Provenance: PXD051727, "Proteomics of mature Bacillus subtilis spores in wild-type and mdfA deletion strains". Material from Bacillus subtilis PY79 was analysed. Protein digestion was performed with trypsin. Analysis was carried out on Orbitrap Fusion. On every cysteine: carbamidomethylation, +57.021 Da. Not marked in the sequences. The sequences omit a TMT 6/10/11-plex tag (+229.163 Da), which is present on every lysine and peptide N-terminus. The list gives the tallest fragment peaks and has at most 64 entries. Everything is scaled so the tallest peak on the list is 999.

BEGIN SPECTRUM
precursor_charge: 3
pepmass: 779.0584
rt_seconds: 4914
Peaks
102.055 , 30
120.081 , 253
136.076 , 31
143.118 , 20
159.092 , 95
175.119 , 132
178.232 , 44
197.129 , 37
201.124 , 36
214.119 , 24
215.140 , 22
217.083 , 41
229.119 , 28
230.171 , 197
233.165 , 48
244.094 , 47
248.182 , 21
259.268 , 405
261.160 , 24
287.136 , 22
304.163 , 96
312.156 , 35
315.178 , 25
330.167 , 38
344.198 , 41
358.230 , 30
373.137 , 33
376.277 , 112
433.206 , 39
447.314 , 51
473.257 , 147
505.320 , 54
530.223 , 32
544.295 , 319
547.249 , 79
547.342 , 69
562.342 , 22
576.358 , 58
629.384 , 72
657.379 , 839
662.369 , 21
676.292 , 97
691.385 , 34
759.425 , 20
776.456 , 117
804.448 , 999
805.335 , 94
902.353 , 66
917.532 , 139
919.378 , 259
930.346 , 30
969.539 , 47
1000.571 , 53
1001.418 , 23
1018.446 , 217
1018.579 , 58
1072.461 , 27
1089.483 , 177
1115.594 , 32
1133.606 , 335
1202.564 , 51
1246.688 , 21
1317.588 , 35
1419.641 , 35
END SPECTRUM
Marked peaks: 102.06 [imm. E], 120.08 [imm. F], 175.12 [y1+], 197.13 [int IT-H2O], 201.12 [int DL-CO], 214.12 [int VN], 215.14 [int IT], 217.08 [int TD], 229.12 [int DL], 230.17 [intact tag], 233.17 [int LF-CO], 244.09 [int NE], 261.16 [int LF], 287.14 [y2-NH3+], 304.16 [y2+], 312.16 [int ITD-H2O], 330.17 [int ITD], 358.23 [b1+], 373.14 [int NEE], 433.21 [y3+], 473.26 [b2+], 530.22 [y4-NH3+], 544.30 [b3+], 547.25 [y4+], 629.38 [a4+], 657.38 [b4+], 676.29 [y5+], 776.46 [a5+], 804.45 [b5+], 805.34 [y6+], 902.35 [y7-NH3+], 917.53 [b6+], 919.38 [y7+], 1000.57 [b7-H2O+], 1001.42 [y8-NH3+], 1018.45 [y8+], 1018.58 [b7+], 1072.46 [y9-NH3+], 1089.48 [y9+], 1115.59 [b8-H2O+], 1133.61 [b8+], 1202.56 [y10+], 1246.69 [b9+], 1317.59 [y11+]
Suggested sequence: QDALFITDLAVNEENEER (secure, 99%)
PTMs: only the fixed ones
Matched intensity: 82%
Cleavages seen: 17 of 17
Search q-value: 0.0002
Source protein: Oligoribonuclease NrnB (nrnB, O31824)
Organism: Bacillus subtilis
Neutral mass: 2334.153 Da